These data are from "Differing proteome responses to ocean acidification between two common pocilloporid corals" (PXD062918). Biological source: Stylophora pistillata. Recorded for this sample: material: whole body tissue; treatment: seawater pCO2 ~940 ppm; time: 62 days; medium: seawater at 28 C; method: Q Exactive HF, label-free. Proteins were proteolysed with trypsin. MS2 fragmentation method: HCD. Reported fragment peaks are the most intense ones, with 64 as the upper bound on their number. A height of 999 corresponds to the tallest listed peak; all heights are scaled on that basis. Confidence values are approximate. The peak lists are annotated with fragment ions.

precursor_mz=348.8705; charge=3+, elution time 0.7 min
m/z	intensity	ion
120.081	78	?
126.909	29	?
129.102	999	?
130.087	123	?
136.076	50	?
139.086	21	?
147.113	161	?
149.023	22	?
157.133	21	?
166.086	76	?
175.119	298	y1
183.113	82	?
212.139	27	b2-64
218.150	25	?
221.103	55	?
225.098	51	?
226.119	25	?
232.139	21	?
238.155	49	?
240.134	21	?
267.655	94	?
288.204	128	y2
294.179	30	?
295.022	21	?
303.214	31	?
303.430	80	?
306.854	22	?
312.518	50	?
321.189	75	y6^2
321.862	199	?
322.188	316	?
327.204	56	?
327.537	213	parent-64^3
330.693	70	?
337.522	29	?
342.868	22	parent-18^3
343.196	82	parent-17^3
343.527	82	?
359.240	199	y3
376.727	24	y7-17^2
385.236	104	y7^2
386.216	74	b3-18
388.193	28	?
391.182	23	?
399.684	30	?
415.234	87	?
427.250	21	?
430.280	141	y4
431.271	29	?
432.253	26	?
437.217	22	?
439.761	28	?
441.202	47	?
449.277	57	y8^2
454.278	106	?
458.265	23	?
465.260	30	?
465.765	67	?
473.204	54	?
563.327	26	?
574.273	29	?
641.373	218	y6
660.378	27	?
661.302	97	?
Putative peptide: M(ox)KKPNAAIR
Confidence: secure
Modifications: oxidation on M1
Chemical formula: C44H81N15O12S
Matched intensity: 30%
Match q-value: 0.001
From protein: Hsc70-interacting protein (ST13, A0A2B4SFJ6)
Location: 256-264
Taxon: Stylophora pistillata
Stretches of unproven order: P4-N5